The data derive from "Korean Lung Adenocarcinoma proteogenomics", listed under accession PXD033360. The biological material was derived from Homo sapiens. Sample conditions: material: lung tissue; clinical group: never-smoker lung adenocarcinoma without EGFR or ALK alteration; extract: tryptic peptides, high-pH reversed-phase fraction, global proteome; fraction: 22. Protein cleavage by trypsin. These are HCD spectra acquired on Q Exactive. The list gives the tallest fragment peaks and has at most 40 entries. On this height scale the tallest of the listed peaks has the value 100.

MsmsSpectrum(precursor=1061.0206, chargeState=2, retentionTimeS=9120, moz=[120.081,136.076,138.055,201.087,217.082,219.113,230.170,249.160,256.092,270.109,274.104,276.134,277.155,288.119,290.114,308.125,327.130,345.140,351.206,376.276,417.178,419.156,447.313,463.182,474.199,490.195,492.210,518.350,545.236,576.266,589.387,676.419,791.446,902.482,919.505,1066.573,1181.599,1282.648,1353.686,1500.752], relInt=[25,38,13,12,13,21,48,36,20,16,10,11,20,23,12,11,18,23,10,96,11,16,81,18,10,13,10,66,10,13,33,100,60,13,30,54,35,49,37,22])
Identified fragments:
- y1 +K[+229.1629], 376.276
- y2 +A, 447.313
- y3 +A, 518.350
- y4 +A, 589.387
- y5 +S, 676.419
- y6 +D, 791.446
- y7 +Q, 919.505
- y8 +F, 1066.573
- y9 +D, 1181.599
- y10 +T, 1282.648
- y11 +A, 1353.686
- y12 +F, 1500.752
- b2 +LY, 277.155
- y7-17, 902.482
- a2, 249.160
- internal EA, 201.087
- internal SE, 217.082
- internal AF, 219.113
- internal GSE-18, 256.092
- internal SEA-18, 270.109
- internal GSE, 274.104
- internal FQ, 276.134
- internal SEA, 288.119
- internal YGS-18, 290.114
- internal YGS, 308.125
- internal GSEA, 345.140
- internal TDFQ, 492.210
- immonium F, 120.081
- immonium Y, 136.076
- tag ion, 230.170
Sequence: LYGSEAFATDFQDSAAAK[+229.1629] (very high)
Calculated mass: 2120.0265 Da
Mass error: +0.1 ppm
Intensity explained: 89%
Bonds covered: 13 of 17
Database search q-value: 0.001
Measured neutral mass: 2120.027 Da
Order not fixed by the main ion series: L1-Y2, G3-A6